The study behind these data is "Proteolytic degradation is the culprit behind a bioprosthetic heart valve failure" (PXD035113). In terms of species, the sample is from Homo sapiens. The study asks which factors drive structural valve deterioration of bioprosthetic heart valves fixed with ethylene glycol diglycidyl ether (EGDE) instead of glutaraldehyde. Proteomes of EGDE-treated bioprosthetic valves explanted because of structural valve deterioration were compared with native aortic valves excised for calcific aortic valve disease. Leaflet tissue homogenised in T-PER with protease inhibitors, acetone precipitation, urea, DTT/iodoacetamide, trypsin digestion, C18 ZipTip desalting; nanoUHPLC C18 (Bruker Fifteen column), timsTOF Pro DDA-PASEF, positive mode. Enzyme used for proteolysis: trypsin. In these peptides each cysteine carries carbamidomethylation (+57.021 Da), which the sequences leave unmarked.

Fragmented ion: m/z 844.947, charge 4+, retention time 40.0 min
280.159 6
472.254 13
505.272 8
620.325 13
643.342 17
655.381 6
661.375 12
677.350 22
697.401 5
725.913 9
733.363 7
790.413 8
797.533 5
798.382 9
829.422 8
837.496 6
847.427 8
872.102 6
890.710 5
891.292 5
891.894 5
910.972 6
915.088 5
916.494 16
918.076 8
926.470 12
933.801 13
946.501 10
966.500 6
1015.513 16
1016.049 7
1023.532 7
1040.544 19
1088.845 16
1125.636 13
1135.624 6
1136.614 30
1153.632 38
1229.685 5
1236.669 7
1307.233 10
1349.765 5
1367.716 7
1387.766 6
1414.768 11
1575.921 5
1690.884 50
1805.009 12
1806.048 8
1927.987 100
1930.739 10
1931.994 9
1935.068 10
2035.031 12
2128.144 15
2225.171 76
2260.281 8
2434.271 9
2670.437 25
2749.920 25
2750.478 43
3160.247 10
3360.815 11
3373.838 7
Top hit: [Gln->pyro-Glu]-QGLYDRLPPLPVTPGM[Oxidation]EGAGVVIAVGEGVSDRK (fairly confident)
Monoisotopic mass: 3375.7497 Da; Cleavages seen: 10 of 32; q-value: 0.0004; Protein's organism: Homo sapiens
Fragment assignments:
280.159 6 ?
472.254 13 ?
505.272 8 y4
620.325 13 ?
643.342 17 y6-H2O
655.381 6 ?
661.375 12 y6
677.350 22 ?
697.401 5 ?
725.913 9 ?
733.363 7 ?
790.413 8 y7
797.533 5 ?
798.382 9 ?
829.422 8 b7
837.496 6 ?
847.427 8 y8
872.102 6 ?
890.710 5 ?
891.292 5 ?
891.894 5 ?
910.972 6 ?
915.088 5 ?
916.494 16 ?
918.076 8 ?
926.470 12 b8
933.801 13 ?
946.501 10 y9
966.500 6 ?
1015.513 16 ?
1016.049 7 ?
1023.532 7 b9
1040.544 19 ?
1088.845 16 ?
1125.636 13 ?
1135.624 6 ?
1136.614 30 b10
1153.632 38 ?
1229.685 5 y12
1236.669 7 ?
1307.233 10 ?
1349.765 5 ?
1367.716 7 ?
1387.766 6 ?
1414.768 11 ?
1575.921 5 ?
1690.884 50 ?
1805.009 12 ?
1806.048 8 ?
1927.987 100 b19-CH4SO
1930.739 10 ?
1931.994 9 ?
1935.068 10 ?
2035.031 12 ?
2128.144 15 ?
2225.171 76 ?
2260.281 8 ?
2434.271 9 y25-NH3
2670.437 25 ?
2749.920 25 ?
2750.478 43 ?
3160.247 10 ?
3360.815 11 ?
3373.838 7 ?